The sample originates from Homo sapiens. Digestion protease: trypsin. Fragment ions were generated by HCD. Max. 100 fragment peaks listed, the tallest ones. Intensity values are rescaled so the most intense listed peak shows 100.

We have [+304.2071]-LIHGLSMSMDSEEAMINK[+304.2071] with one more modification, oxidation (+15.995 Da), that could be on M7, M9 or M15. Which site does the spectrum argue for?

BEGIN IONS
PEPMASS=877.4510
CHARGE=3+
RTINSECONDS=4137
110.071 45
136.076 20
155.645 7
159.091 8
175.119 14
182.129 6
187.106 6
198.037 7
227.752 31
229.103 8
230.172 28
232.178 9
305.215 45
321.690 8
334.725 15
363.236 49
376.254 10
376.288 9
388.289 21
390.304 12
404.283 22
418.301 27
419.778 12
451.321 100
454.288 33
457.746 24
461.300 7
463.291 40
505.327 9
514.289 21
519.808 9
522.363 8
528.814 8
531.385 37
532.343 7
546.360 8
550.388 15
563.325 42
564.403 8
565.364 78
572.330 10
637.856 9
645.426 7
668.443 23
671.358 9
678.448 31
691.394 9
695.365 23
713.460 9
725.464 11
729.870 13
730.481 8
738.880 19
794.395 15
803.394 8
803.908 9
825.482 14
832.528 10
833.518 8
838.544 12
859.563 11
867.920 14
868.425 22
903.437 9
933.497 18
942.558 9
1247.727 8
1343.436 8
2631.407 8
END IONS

The site is M15, that is, [+304.2071]-LIHGLSMSMDSEEAM[+15.9949]INK[+304.2071]. Take b10++ at 695.365, b11++ at 738.880 and b13++ at 867.920: this evidence fits M15 and not M9. It is M15, and not M7, that fits b10++ at 695.365, b11++ at 738.880 and b13++ at 867.920.

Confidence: 99%
Interpreted peaks: 110.071 [imm H], 305.215 [cleaved tag], 334.725 [b3++], 363.236 [b4++], 390.304 [a1], 418.301 [b1], 419.778 [b5++], 451.321 [y1], 454.288 [b6-H2O++], 463.291 [b6++], 519.808 [b7-H2O++], 528.814 [b7++], 531.385 [b2], 563.325 [b8-H2O++], 565.364 [y2], 572.330 [b8++], 637.856 [b9++], 668.443 [b3], 678.448 [y3], 695.365 [b10++], 725.464 [b4], 729.870 [b11-H2O++], 738.880 [b11++], 794.395 [b12-H2O++], 803.394 [b12++], 825.482 [y4], 832.528 [y5-CH4SO], 838.544 [b5], 867.920 [b13++], 868.425 [b13++ 13C], 903.437 [b14++]